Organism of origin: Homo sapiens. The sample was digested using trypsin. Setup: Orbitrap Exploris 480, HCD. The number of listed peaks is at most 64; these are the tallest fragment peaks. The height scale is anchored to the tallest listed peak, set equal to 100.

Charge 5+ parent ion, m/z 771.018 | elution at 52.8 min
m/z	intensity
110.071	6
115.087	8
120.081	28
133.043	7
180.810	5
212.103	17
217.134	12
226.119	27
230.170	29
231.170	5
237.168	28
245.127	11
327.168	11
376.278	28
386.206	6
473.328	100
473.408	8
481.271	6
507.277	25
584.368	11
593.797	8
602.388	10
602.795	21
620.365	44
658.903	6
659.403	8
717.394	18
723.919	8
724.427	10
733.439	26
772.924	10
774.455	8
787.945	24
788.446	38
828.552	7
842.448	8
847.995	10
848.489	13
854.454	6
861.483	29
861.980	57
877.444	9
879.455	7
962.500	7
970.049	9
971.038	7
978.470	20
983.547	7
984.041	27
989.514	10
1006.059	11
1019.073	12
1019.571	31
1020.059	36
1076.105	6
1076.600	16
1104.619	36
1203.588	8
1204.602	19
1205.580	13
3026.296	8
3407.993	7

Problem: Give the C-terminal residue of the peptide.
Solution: K = lysine.

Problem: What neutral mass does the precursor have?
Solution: 3850.054 Da [(m/z − 1.00728) × 5].

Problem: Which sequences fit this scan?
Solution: [TMT6plex]-YNILPEK[TMT6plex]EEFPFALGVQTLPQTC[Carbamidomethyl]DEPK[TMT6plex] [very high, 99%]

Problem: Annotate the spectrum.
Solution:
mz,ion
120.081,immonium F
133.043,immonium C(cam)
217.134,internal FP-CO
226.119,internal PQ
230.170,tag ion
237.168,y(2)++
245.127,internal FP
327.168,internal PQT
376.278,y(1)
386.206,internal GVQT
473.328,y(2)
507.277,b(2)
584.368,y(3)-H2O
620.365,b(3)
658.903,b(7)++
659.403,b(7)++ M+1
717.394,y(4)
733.439,b(4)
787.945,b(9)++
788.446,b(9)++ M+1
842.448,y(13)-H2O++
861.483,b(10)++
861.980,b(10)++ M+1
877.444,y(5)
978.470,y(6)
983.547,b(12)++
989.514,internal PEK[TMT6plex]EEF
1019.073,b(13)++
1203.588,y(8)

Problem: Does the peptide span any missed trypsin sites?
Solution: 1; cleavage was missed after K7.

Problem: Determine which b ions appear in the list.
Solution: b2, b3, b4, b7, b9, b10, b12 and b13.